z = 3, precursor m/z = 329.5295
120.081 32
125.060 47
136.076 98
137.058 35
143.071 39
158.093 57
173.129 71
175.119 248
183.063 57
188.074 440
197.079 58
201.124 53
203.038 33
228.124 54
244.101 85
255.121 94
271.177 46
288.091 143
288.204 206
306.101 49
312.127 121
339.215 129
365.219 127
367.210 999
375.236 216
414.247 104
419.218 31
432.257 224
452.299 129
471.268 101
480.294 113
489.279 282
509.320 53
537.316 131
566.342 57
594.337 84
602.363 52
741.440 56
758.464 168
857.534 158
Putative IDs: {"EVRLGGSLR": 0.99}
Molecular formula: C41H75N15O13 | Theoretical neutral mass: 985.5669 Da | Taxon: Homo sapiens | Measured neutral mass: 985.567 Da | Order taken from the database: none
Identified fragments:
ion	m/z
y1-NH3	158.093
y1	175.119
a2	201.124
y2-NH3	271.177
y2	288.204
b3-H2O	367.210
y3	375.236
y4-H2O	414.247
y4	432.257
y5-H2O	471.268
b4-H2O	480.294
y5	489.279
b5-H2O	537.316
b6-H2O	594.337
y6	602.363
y7-NH3	741.440
y7	758.464
y8	857.534

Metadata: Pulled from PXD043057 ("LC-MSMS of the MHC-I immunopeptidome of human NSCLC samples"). The sample analysed here came from Homo sapiens. Digestion protocol: none (no protease). MS used: orbitrap.